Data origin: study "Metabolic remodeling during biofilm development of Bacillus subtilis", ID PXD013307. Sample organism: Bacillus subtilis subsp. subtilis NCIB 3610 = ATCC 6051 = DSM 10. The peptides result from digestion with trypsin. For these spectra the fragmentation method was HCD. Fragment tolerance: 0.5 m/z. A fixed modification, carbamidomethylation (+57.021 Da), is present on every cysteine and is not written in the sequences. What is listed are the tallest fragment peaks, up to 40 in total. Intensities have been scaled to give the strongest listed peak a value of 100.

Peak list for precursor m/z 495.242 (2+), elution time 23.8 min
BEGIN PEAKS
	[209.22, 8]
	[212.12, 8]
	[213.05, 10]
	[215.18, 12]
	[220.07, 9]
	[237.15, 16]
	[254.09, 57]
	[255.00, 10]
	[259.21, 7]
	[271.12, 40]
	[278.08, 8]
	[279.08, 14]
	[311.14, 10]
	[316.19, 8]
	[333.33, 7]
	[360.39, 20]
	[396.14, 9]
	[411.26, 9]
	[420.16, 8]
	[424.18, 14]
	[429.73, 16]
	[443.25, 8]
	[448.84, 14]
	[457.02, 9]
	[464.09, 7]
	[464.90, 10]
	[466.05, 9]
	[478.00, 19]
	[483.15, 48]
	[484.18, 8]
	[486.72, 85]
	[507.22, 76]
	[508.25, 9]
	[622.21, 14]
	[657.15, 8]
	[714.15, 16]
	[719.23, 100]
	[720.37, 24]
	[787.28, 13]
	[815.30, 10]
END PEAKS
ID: NRPDSSGTR
Assignment confidence: firm, 99%
Intensity explained: 71%
Backbone bonds with an ion: 7 of 8
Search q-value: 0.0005
Protein's organism: Bacillus subtilis
Observed mass: 988.469 Da
Specificity: one end was not made by the enzyme
Order taken from the database: N1-R2
Assigned peaks: y3 +GTR at 333.33 | y4 +S at 420.16 | y5 +S at 507.22 | y6 +D at 622.21 | y7 +P at 719.23 | y7^2 at 360.39 | b2 +NR at 271.12 | b4 +PD at 483.15 | b6 +SS at 657.15 | b7 +G at 714.15 | b8 +T at 815.30 | y2-NH3 at 259.21 | y3-NH3 at 316.19 | a8 at 787.28 | b2-NH3 or y5^2 at 254.09 | parent-H2O^2 at 486.72 | b4 M+1 at 484.18 | y5 M+1 at 508.25 | y7 M+1 at 720.37